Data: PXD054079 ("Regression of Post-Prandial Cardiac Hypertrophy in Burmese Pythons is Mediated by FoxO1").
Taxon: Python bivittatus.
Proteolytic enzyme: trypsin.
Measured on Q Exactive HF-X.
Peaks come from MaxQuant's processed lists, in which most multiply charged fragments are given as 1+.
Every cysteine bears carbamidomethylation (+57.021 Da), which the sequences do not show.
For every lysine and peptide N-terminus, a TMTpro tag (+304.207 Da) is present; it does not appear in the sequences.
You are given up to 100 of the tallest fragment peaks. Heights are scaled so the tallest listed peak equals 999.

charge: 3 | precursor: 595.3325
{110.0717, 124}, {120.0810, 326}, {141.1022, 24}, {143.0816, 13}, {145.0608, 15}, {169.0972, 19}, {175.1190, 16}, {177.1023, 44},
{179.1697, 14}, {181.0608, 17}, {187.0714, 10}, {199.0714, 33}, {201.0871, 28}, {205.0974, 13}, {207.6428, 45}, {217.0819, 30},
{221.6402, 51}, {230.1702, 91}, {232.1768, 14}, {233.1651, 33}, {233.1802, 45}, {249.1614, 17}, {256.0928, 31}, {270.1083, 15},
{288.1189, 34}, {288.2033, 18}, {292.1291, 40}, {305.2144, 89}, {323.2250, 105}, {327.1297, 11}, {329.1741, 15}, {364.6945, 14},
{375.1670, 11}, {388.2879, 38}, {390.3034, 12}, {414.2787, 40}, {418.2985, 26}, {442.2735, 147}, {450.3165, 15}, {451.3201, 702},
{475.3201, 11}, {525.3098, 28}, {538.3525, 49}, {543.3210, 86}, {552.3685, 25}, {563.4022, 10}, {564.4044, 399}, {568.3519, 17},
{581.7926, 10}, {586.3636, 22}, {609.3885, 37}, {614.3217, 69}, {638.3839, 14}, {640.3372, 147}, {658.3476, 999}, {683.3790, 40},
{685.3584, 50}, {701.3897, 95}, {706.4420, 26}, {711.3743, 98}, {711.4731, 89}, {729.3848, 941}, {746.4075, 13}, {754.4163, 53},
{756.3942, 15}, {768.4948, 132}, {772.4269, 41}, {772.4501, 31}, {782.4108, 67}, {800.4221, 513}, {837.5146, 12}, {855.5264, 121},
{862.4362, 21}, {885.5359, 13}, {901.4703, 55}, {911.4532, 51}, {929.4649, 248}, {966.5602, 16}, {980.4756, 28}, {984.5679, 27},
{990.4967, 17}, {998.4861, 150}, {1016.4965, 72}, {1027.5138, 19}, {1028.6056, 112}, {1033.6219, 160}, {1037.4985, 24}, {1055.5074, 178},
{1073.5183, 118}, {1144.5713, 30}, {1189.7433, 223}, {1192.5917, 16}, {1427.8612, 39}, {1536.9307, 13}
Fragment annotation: y1 +K = 451.3201 | y2 +L = 564.4044 | y3 +F = 711.4731 | y4 +G = 768.4948 | y5 +S = 855.5264 | y6 +E = 984.5679 | b1 +H = 442.2735 | b1^2 = 221.6402 | b2 +T = 543.3210 | b3 +D = 658.3476 | b4 +A = 729.3848 | b5 +A = 800.4221 | b6 +E = 929.4649 | b7 +S = 1016.4965 | b8 +G = 1073.5183 | y5-H2O = 837.5146 | y6-H2O = 966.5602 | b2-H2O = 525.3098 | b3-H2O = 640.3372 | b4-H2O = 711.3743 | b5-H2O = 782.4108 | b6-H2O = 911.4532 | b7-H2O = 998.4861 | b8-H2O = 1055.5074 | a1 = 414.2787 | a4 = 701.3897 | a5 = 772.4269 | a6 = 901.4703 | AA internal = 143.0816 | SG internal = 145.0608 | GF-CO internal = 177.1023 | DA internal = 187.0714 | TD-H2O internal = 199.0714 | AE internal = 201.0871 | GF internal = 205.0974 | TD internal = 217.0819 | TDA-H2O internal = 270.1083 | TDA internal = 288.1189 | SGF internal = 292.1291 | imm(H) = 110.0717 | imm(F) = 120.0810 | cleaved tag = 305.2144
Sequence: HTDAAESGFLK (confidence 0.99)
Monoisotopic mass: 1782.9761 Da | Precursor error: -0.3 ppm | Explained intensity: 78% | Backbone bonds with an ion: 10 of 10 | From protein: Endonuclease domain-containing 1 protein (ENDOD1, A0A9F2R5K4) | Organism: Python bivittatus | Neutral mass: 1782.976 Da | Order taken from the database: none